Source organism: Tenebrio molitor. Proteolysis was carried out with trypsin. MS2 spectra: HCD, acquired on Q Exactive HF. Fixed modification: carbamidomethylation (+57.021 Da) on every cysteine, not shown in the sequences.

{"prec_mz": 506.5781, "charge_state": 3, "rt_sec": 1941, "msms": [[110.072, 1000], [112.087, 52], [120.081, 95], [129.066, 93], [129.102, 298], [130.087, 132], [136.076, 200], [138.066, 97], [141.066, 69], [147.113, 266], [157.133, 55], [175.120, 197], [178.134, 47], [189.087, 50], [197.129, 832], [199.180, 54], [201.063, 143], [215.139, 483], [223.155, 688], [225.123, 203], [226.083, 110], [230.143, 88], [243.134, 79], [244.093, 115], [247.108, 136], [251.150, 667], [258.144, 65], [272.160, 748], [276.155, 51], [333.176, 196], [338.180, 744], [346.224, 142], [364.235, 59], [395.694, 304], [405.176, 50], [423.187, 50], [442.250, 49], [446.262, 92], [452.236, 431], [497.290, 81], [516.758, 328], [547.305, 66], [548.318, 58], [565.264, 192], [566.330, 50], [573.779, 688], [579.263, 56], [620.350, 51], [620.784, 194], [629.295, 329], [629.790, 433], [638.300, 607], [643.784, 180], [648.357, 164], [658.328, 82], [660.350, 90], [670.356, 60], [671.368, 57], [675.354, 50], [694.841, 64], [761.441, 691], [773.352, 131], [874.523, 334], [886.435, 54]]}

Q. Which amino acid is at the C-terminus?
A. R = arginine.

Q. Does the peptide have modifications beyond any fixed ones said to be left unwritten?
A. No, there is none to report.

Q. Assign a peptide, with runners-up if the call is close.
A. ELENELDSEQRR
Match probability: 99%

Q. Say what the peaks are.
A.
112.087 → immonium R-NH3
175.120 → y1
215.139 → a2
225.123 → b2-H2O
230.143 → y3++
243.134 → b2
338.180 → y5++
395.694 → y6++
442.250 → y3-NH3
452.236 → y7++
516.758 → y8++
565.264 → y9-NH3++
573.779 → y9++
629.295 → y10-H2O++
629.790 → y10-NH3++
638.300 → y10++
658.328 → y5-NH3
675.354 → y5
694.841 → y11++
773.352 → y6-NH3
886.435 → y7-NH3

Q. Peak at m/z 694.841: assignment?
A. Identity of m/z 694.841: y11++ - the last 11 residues (LENELDSEQRR), charge 2+.

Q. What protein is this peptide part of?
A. Myosin heavy chain, muscle (GEV33_005107, A0A8J6HQ90), residues 2223 to 2234.

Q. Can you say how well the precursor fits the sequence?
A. m/z (calc) = 506.5779; error = +0.5 ppm.